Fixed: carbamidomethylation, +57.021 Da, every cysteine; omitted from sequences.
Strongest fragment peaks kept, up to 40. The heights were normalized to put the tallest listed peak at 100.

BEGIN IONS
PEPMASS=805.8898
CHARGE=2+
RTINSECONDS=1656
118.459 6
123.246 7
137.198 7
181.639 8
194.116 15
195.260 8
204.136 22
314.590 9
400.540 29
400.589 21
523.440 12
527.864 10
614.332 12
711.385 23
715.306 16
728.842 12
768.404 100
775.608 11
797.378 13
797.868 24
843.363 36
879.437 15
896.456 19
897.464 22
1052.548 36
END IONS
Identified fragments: y2 +GK = 204.14 | y6 = 614.33 | y7 +P = 711.39 | y8 +G = 768.40 | y9 +Q = 896.46 | y11 +GV = 1052.55 | y15 2+ = 728.84 | b8 = 715.31 | b9 +Q = 843.36 | y9-NH3 = 879.44 | parent-NH3 2+ = 797.38
Putative peptide: GPMGSEGVQGPPGQQGK [probable]
Mods: none
Elemental formula: C66H107N21O24S
Calculated monoisotopic mass: 1609.7519 Da
Precursor mass error: +8.2 ppm
Cleavages seen: 7 of 16
Protein: Collagen alpha-6(IV) chain (COL4A6, Q14031)
Location: 303-319
Protein's organism: Homo sapiens
Precursor neutral mass: 1609.765 Da

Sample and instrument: The sample comes from Homo sapiens. Proteolysis was carried out with trypsin. The method of fragmentation was HCD.